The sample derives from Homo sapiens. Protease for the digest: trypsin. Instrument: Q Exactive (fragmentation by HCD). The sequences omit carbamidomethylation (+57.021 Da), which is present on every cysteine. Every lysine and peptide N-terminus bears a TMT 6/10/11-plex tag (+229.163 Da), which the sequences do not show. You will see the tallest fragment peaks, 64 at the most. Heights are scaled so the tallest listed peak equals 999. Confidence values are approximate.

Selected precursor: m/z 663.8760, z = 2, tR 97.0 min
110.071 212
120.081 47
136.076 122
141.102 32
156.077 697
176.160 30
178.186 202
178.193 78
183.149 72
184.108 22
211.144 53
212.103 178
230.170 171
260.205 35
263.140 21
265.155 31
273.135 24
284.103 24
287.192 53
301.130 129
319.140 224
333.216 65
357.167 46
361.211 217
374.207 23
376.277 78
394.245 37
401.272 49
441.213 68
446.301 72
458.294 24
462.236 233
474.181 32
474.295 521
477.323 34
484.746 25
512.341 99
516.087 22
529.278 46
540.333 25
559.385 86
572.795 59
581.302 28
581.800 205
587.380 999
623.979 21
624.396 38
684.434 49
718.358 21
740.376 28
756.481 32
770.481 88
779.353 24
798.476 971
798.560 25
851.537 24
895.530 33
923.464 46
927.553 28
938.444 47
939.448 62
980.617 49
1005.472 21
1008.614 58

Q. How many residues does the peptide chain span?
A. Its length is 9 residues.

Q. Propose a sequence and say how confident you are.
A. MILPNPLYH, probability 0.99

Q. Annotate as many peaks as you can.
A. 156.077 -> y1 | 319.140 -> y2 | 529.278 -> y4 | 740.376 -> y6 | 361.211 -> b1 | 474.295 -> b2 | 587.380 -> b3 | 684.434 -> b4 | 798.476 -> b5 | 895.530 -> b6 | 1008.614 -> b7 | 301.130 -> y2-H2O | 333.216 -> a1 | 446.301 -> a2 | 559.385 -> a3 | 770.481 -> a5 | 980.617 -> a7 | 183.149 -> int. LP-CO | 184.108 -> int. PN-CO | 211.144 -> int. LP | 212.103 -> int. PN | 374.207 -> int. PLY | 110.071 -> imm. H | 136.076 -> imm. Y | 230.170 -> tag ion

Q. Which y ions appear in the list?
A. y1, y2, y4 and y6.